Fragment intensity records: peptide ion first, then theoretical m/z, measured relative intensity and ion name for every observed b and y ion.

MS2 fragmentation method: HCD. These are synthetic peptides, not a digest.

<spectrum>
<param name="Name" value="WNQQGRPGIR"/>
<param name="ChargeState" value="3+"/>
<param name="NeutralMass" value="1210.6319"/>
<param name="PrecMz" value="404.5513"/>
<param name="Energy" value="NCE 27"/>
<mz>175.119 221.642 301.130 328.204 392.233 442.277 456.262 513.284 519.267</mz>
<intensity>6 1 1 8 12 9 30 100 2</intensity>
<annotation>"y(1)+" "y(4)++" "b(2)+" "y(6)++" "y(7)++" "y(4)+" "y(8)++" "y(9)++" "b(9)++"</annotation>
</spectrum>

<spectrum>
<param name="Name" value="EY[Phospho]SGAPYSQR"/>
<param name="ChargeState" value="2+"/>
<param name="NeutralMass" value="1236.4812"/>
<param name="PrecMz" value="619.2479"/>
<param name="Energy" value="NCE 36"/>
<mz>175.119 303.178 325.666 373.080 390.210 460.112 517.133 553.273 650.326 721.363 778.384 865.416 1108.446</mz>
<intensity>8 3 7 6 12 1 1 9 100 9 19 30 1</intensity>
<annotation>"y(1)+" "y(2)+" "y(5)++" "b(2)+" "y(3)+" "b(3)+" "b(4)+" "y(4)+" "y(5)+" "y(6)+" "y(7)+" "y(8)+" "y(9)+"</annotation>
</spectrum>

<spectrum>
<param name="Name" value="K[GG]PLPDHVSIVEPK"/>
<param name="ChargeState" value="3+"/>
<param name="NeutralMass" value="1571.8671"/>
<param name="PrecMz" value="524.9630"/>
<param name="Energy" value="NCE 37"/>
<mz>147.113 244.166 340.198 373.208 401.714 451.248 453.282 454.764 472.277 494.764 512.277 551.306 560.803 585.361 600.840 617.346 665.362 665.872 672.393 771.461 802.421 901.489 908.520 988.521 1023.547 1101.605 1120.600</mz>
<intensity>18 100 8 10 22 6 25 9 7 21 2 6 18 4 2 5 26 3 33 12 12 2 3 2 2 2 9</intensity>
<annotation>"y(1)+" "y(2)+" "b(2)+" "y(3)+" "b(6)++" "b(7)++" "b(3)+" "y(8)++" "y(4)+" "b(8)++" "y(9)++" "b(9)++" "y(10)++" "y(5)+" "b(10)++" "y(11)++" "b(5)+" "y(12)++" "y(6)+" "y(7)+" "b(6)+" "b(7)+" "y(8)+" "b(8)+" "y(9)+" "b(9)+" "y(10)+"</annotation>
</spectrum>

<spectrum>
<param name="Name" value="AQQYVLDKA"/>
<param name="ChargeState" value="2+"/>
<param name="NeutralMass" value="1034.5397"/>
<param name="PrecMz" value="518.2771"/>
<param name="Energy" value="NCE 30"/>
<mz>200.103 218.150 328.162 333.177 418.729 446.261 473.753 482.759 491.225 545.329 590.293 703.377 708.393 836.451</mz>
<intensity>100 33 29 34 3 54 21 8 13 32 6 3 54 90</intensity>
<annotation>"b(2)+" "y(2)+" "b(3)+" "y(3)+" "y(7)++" "y(4)+" "b(8)++" "y(8)++" "b(4)+" "y(5)+" "b(5)+" "b(6)+" "y(6)+" "y(7)+"</annotation>
</spectrum>

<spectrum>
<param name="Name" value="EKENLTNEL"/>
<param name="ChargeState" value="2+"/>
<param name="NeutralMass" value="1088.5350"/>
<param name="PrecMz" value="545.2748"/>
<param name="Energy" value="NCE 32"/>
<mz>132.102 258.145 261.145 375.187 387.187 476.235 479.727 501.230 589.319 614.314 715.362 829.405 958.448 960.500</mz>
<intensity>100 18 14 14 12 6 4 14 12 18 14 37 23 5</intensity>
<annotation>"y(1)+" "b(2)+" "y(2)+" "y(3)+" "b(3)+" "y(4)+" "b(8)++" "b(4)+" "y(5)+" "b(5)+" "b(6)+" "b(7)+" "b(8)+" "y(8)+"</annotation>
</spectrum>

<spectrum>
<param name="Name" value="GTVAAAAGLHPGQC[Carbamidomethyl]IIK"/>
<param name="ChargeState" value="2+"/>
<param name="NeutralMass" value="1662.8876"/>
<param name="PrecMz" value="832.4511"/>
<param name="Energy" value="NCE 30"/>
<mz>147.113 159.076 258.145 260.197 329.182 373.281 400.219 471.256 476.755 533.312 542.293 561.808 597.327 599.315 632.845 646.314 661.370 668.364 703.882 712.399 718.392 753.417 815.444 849.458 952.503 1065.587 1122.609 1131.591 1193.646 1264.683 1291.621 1335.720 1404.705 1406.757</mz>
<intensity>14 2 11 11 16 2 14 13 2 6 7 4 11 9 19 4 2 19 29 8 8 8 100 44 41 11 48 2 40 28 4 21 8 9</intensity>
<annotation>"y(1)+" "b(2)+" "b(3)+" "y(2)+" "b(4)+" "y(3)+" "b(5)+" "b(6)+" "y(8)++" "y(4)+" "b(7)+" "y(10)++" "y(11)++" "b(8)+" "y(12)++" "b(14)++" "y(5)+" "y(13)++" "y(14)++" "b(9)+" "y(6)+" "y(15)++" "y(7)+" "b(10)+" "y(8)+" "y(9)+" "y(10)+" "b(13)+" "y(11)+" "y(12)+" "b(14)+" "y(13)+" "b(15)+" "y(14)+"</annotation>
</spectrum>

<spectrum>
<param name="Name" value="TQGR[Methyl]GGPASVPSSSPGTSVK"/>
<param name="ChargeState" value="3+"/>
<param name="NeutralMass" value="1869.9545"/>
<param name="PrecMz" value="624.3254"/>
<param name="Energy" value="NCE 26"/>
<mz>230.114 370.196 413.712 463.246 473.746 511.773 523.280 588.335 675.367 739.385 762.399 821.431 826.417 849.431 925.485 946.484</mz>
<intensity>2 4 15 11 100 1 4 6 3 6 7 1 12 8 48 83</intensity>
<annotation>"b(2)+" "b(8)++" "b(9)++" "b(10)++" "y(10)++" "b(11)++" "y(11)++" "y(6)+" "y(7)+" "b(8)+" "y(8)+" "y(18)++" "b(9)+" "y(9)+" "b(10)+" "y(10)+"</annotation>
</spectrum>